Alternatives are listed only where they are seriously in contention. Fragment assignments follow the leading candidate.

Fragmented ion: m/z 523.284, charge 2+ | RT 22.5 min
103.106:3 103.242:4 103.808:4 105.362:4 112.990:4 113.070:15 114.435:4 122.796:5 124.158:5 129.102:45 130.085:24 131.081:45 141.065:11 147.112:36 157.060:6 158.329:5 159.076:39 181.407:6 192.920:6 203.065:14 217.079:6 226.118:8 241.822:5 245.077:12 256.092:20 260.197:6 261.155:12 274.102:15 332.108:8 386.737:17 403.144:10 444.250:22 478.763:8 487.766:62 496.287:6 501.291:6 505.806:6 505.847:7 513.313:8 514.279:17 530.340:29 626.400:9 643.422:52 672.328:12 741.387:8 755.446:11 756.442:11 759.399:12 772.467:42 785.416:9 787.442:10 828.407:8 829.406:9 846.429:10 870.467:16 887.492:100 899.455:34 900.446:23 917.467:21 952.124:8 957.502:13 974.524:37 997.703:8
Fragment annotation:
147.112 → y1
261.155 → y2
530.340 → y4
643.422 → y5
772.467 → y6
386.737 → y6^2+
887.492 → y7
444.250 → y7^2+
974.524 → y8
487.766 → y8^2+
159.076 → b2
274.102 → b3
403.144 → b4
672.328 → b6
785.416 → b7
899.455 → b8
129.102 → y1-H2O
130.085 → y1-NH3
513.313 → y4-NH3
626.400 → y5-NH3
755.446 → y6-NH3
870.467 → y7-NH3
957.502 → y8-NH3
478.763 → y8-H2O^2+
141.065 → b2-H2O
256.092 → b3-H2O
131.081 → a2
514.279 → parent-H2O^2+
203.065 → internal-SD
217.079 → internal-DE-CO
245.077 → internal-DE
332.108 → internal-SDE
Likeliest peptide: ASDEIRLNK
Posterior probability: 99%
Mods: none
Formula: C43H76N14O16
Theoretical neutral mass: 1044.5564 Da
Measured neutral mass: 1044.553 Da

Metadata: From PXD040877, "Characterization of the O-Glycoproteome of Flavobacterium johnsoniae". The analysed material came from Flavobacterium johnsoniae UW101. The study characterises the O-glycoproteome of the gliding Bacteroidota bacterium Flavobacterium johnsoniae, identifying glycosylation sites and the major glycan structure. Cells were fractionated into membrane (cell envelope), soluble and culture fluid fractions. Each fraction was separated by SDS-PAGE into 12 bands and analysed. The sample: strain: UW101; extract: SDS-PAGE gel bands, trypsin digest. The protein sample was treated with trypsin for digestion. The mass spectrometer used for acquisition was Orbitrap Fusion Lumos.